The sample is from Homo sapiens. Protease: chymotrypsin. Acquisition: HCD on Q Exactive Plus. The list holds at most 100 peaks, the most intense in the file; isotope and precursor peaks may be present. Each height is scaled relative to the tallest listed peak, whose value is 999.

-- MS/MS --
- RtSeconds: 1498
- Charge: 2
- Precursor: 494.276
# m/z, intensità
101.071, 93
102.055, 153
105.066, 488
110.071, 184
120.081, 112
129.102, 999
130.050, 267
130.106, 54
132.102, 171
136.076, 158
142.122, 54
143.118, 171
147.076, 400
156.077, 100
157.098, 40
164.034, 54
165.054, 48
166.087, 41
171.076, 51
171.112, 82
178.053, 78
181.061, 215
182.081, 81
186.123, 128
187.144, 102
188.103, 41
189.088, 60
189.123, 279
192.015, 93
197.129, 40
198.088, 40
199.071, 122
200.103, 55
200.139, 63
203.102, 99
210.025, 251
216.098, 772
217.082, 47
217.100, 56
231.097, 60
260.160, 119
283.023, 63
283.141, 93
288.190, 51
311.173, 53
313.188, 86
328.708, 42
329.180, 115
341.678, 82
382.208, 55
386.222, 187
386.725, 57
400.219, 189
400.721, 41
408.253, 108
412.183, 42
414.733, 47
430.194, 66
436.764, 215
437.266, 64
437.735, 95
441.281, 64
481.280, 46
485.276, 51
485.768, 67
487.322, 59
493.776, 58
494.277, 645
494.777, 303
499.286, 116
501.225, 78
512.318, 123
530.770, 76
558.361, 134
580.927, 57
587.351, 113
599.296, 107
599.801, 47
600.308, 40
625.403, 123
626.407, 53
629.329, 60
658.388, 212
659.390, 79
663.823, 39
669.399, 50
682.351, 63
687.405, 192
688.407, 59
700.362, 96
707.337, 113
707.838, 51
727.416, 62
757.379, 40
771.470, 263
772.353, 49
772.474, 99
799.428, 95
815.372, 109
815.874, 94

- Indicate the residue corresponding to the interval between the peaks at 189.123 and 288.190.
  A difference of 99.067 is observed; it matches valine (V), residue mass 99.068.

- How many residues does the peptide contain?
  The peptide has 10 residues.

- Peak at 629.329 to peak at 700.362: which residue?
  It works out to 71.033, which fits alanine (A) (residue mass 71.037).

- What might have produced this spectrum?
  DGKEAKAVGL (confidence 0.99)

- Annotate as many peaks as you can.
  102.055 is immonium E; 132.102 is y1+; 171.112 is y2-H2O+; 189.123 is y2+; 283.141 is b3-H2O+; 288.190 is y3+; 311.173 is int(KEA-H2O); 329.180 is int(KEA); 341.678 is b7-H2O++; 400.219 is b8++; 400.721 is b8++ M+1; 408.253 is y8++; 412.183 is b4-H2O+; 430.194 is b4+; 436.764 is y9++; 437.266 is y9++ M+1; 485.276 is precursor-H2O++; 485.768 is precursor-NH3++; 487.322 is y5+; 494.277 is precursor++; 494.777 is precursor++ M+1; 501.225 is b5+; 558.361 is y6+; 629.329 is b6+; 669.399 is y7-H2O+; 682.351 is b7-H2O+; 687.405 is y7+; 688.407 is y7+ M+1; 700.362 is b7+; 799.428 is b8+

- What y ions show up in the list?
  y1, y2, y3, y5, y6, y7, y8 and y9.